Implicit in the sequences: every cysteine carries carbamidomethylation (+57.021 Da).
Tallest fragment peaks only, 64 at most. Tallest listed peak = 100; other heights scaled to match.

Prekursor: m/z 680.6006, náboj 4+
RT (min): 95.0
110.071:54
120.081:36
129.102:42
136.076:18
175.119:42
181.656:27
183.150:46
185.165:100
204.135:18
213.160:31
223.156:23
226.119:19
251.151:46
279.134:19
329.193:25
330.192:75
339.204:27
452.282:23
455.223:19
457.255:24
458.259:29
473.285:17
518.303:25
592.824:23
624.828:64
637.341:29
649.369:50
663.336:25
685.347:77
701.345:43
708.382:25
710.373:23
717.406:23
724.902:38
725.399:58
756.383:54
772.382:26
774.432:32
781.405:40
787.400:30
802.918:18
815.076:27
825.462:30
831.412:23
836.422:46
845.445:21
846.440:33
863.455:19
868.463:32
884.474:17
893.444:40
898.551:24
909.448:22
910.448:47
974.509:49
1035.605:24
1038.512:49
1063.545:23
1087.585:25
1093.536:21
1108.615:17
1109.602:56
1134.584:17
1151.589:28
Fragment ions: 175.119 is y1+; 329.193 is y3+; 457.255 is y4+; 685.347 is y6+; 756.383 is y7+; 893.444 is y8+; 1063.545 is y10+; 1134.584 is y11+; 787.400 is y23+++; 836.422 is y24+++; 213.160 is b2+; 725.399 is b7-CH4SO+; 185.165 is a2+; 110.071 is imm. H
Proposed sequence: IVM[+15.9949]ADSRPLTNVNSAAGLHAPMQPGR
Certainty: probable, 90%
Monoisotopic mass: 2718.3694 Da
Explained intensity: 29%
Bonds covered: 10 of 25
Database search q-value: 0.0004
Protein: Probable molybdenum cofactor guanylyltransferase (mobA, P9WJQ9)
Position in protein: 176-201
Taxon: Mycobacterium tuberculosis
Observed mass: 2718.373 Da
Order not fixed by the main ion series: I1-V2, A4-A15, G17-L18, P21-M22, P24-G25

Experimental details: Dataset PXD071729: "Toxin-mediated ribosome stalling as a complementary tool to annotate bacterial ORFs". Biological source: Mycobacterium tuberculosis H37Rv. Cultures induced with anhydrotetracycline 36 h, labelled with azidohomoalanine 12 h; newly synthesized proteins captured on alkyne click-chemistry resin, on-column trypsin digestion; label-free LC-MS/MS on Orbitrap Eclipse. Proteins were proteolysed with trypsin. Instrument for these spectra: Orbitrap Eclipse.